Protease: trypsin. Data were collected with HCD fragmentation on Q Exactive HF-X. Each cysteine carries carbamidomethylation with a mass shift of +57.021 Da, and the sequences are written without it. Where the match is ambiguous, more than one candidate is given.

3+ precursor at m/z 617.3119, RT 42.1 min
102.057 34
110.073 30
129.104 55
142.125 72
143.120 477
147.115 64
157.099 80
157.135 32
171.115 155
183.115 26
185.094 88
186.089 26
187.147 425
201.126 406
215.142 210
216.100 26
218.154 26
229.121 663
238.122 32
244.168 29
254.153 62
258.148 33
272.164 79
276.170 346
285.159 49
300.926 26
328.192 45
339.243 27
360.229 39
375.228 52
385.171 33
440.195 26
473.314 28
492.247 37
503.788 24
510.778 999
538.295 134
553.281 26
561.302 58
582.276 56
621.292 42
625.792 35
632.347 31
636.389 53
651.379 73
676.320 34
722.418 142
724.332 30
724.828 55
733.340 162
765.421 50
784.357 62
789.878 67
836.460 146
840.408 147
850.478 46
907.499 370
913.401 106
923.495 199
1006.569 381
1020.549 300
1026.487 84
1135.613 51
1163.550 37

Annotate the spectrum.
imm E (102.057), imm H (110.073), a2 (143.120), b2 (171.115), a3 (244.168), b3-H2O (254.153), b3 (272.164), y2 (276.170), internal NTSH (440.195), y4 (492.247), y9++ (582.276), y5 (621.292), y10++ (625.792), y11++ (676.320), y12-H2O++ (724.332), y12-NH3++ (724.828), y12++ (733.340), y6 (784.357), y13++ (789.878), y14++ (840.408), y7 (913.401), y8 (1026.487), y9 (1163.550)

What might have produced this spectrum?
1) GITINTSHIEYETDTR [99%]
Further peaks fit a co-eluting peptide: VEVGQAIYVEK (2+, m/z 617.85): y1 (147.115), b2 (229.121), b3 (328.192), y3 (375.228), y4 (538.295), y5 (651.379), y6 (722.418), y7 (850.478), y8 (907.499), y9 (1006.569), y10 (1135.613)